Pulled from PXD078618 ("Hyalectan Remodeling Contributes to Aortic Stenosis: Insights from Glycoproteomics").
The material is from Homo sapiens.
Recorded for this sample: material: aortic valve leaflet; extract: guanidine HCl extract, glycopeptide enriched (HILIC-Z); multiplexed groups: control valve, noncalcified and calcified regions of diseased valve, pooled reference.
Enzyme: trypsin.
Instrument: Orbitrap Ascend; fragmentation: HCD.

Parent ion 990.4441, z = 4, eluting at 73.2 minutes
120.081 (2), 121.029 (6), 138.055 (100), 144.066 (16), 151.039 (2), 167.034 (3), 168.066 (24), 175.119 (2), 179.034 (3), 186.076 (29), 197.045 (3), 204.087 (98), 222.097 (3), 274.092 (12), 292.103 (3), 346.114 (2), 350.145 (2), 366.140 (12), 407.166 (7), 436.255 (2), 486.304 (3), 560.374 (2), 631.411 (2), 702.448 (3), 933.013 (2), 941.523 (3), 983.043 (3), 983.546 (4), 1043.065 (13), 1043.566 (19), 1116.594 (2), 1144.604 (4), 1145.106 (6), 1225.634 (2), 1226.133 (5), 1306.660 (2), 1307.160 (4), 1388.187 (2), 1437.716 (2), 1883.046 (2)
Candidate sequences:
1. (tmtpro)-MIENGSLSFLPTLR carrying about 2076 Da of N-glycan of unsettled composition, taking the precursor as the M+1 isotope peak | 0.90
Observed mass: 3957.747 Da
Ion assignments: 120.081 -> imm F; 138.055 -> oxonium HexNAc fragment; 144.066 -> oxonium HexNAc fragment; 168.066 -> oxonium HexNAc-2H2O; 175.119 -> y1; 186.076 -> oxonium HexNAc-H2O; 204.087 -> oxonium HexNAc; 274.092 -> oxonium NeuAc-H2O; 292.103 -> oxonium NeuAc; 366.140 -> oxonium HexHexNAc; 436.255 -> b1; 486.304 -> y4; 941.523 -> Y0²⁺; 1043.065 -> Y1²⁺; 1043.566 -> Y1²⁺+i; 1144.604 -> Y2²⁺; 1145.106 -> Y2²⁺+i; 1225.634 -> Y3²⁺; 1226.133 -> Y3²⁺+i; 1306.660 -> Y4²⁺; 1307.160 -> Y4²⁺+i